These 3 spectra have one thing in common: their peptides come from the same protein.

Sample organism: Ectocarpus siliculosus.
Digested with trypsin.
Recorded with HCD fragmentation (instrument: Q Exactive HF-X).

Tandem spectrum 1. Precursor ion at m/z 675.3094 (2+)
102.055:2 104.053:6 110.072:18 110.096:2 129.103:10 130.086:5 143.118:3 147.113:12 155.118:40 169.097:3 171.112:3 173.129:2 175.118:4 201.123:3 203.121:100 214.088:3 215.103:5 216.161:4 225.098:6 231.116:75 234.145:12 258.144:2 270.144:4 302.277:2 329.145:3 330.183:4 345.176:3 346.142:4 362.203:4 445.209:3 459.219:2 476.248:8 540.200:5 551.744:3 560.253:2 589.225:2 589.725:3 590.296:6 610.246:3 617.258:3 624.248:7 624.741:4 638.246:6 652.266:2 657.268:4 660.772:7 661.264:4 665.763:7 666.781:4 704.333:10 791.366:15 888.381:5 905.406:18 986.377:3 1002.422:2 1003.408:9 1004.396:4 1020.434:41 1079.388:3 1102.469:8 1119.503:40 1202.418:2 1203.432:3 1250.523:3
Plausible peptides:
1) VMVDNSNNNQSK, 0.99
Marked peaks: 104.053 [Imm-M] | 129.103 [y(1)-H2O] | 130.086 [y(1)-NH3] | 147.113 [y(1)] | 203.121 [a(2)] | 215.103 [internal VD] | 231.116 [b(2)] | 234.145 [y(2)] | 329.145 [internal VDN] | 330.183 [b(3)] | 345.176 [y(3)-NH3] | 346.142 [internal MVD] | 362.203 [y(3)] | 445.209 [b(4)] | 459.219 [y(4)-NH3] | 476.248 [y(4)] | 551.744 [y(10)-NH3++] | 560.253 [y(10)++] | 590.296 [y(5)] | 617.258 [y(11)-NH3++] | 704.333 [y(6)] | 791.366 [y(7)] | 888.381 [y(8)-NH3] | 905.406 [y(8)] | 1002.422 [y(9)-H2O] | 1003.408 [y(9)-NH3] | 1020.434 [y(9)] | 1102.469 [y(10)-NH3] | 1119.503 [y(10)]

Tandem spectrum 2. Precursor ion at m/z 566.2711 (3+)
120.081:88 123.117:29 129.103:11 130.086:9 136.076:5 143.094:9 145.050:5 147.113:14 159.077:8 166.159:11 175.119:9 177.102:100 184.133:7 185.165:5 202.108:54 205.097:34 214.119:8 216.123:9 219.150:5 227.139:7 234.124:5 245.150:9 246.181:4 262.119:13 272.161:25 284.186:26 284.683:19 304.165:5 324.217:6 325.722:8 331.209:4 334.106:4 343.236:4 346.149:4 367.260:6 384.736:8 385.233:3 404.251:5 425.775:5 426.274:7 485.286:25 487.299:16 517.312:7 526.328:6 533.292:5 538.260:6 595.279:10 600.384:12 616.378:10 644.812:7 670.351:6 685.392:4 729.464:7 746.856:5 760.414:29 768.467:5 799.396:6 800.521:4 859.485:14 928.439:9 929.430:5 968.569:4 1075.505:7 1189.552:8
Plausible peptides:
1) GFGFVNFEEHESAVK, 0.99
Marked peaks: 120.081 [Imm-F] | 129.103 [y(1)-H2O] | 130.086 [y(1)-NH3] | 147.113 [y(1)] | 177.102 [a(2)] | 205.097 [b(2)] | 214.119 [internal VN] | 234.124 [a(3)] | 246.181 [y(2)] | 262.119 [b(3)] | 304.165 [internal GFV] | 404.251 [y(4)] | 533.292 [y(5)] | 538.260 [y(9)++] | 595.279 [y(10)++] | 644.812 [y(11)++] | 670.351 [y(6)] | 746.856 [y(13)++] | 799.396 [y(7)] | 928.439 [y(8)] | 1075.505 [y(9)] | 1189.552 [y(10)]
Probable co-eluting peptide: TGLVC[Carbamidomethyl]LGVGVR (2+, m/z 565.82): 159.077 [b(2)] | 175.119 [y(1)] | 272.161 [b(3)] | 331.209 [y(3)] | 487.299 [y(5)] | 600.384 [y(6)] | 760.414 [y(7)] | 859.485 [y(8)]

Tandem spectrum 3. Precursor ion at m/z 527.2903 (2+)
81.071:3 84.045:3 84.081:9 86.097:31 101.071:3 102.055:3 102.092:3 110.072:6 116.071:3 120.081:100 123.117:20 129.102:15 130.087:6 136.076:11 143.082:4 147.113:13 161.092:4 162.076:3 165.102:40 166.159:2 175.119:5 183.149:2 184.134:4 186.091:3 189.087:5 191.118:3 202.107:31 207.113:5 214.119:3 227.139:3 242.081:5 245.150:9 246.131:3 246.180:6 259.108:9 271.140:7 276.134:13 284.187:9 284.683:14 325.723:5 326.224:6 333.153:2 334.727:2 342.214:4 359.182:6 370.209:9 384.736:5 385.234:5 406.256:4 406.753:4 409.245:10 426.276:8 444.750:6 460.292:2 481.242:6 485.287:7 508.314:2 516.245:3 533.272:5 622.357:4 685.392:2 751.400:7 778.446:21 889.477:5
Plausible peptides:
1) FQGVNVYVK, 0.99
Marked peaks: 84.045 [Imm-Q-NH3] | 84.081 [Imm-K-NH3] | 101.071 [Imm-Q] | 120.081 [Imm-F] | 129.102 [y(1)-H2O] | 130.087 [y(1)-NH3] | 136.076 [Imm-Y] | 147.113 [y(1)] | 246.180 [y(2)] | 259.108 [b(2)-NH3] | 271.140 [internal GVN] | 276.134 [b(2)] | 333.153 [b(3)] | 370.209 [internal GVNV] | 409.245 [y(3)] | 508.314 [y(4)] | 622.357 [y(5)] | 778.446 [y(7)] | 889.477 [y(8)-NH3]

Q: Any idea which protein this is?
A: Polyadenylate-binding protein (PABP, D8LTD5).

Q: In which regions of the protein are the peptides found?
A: GFGFVNFEEHESAVK (274-288), FQGVNVYVK (337-345), VMVDNSNNNQSK (371-382).

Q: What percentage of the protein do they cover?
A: Of 688 residues, they cover 36 (5%).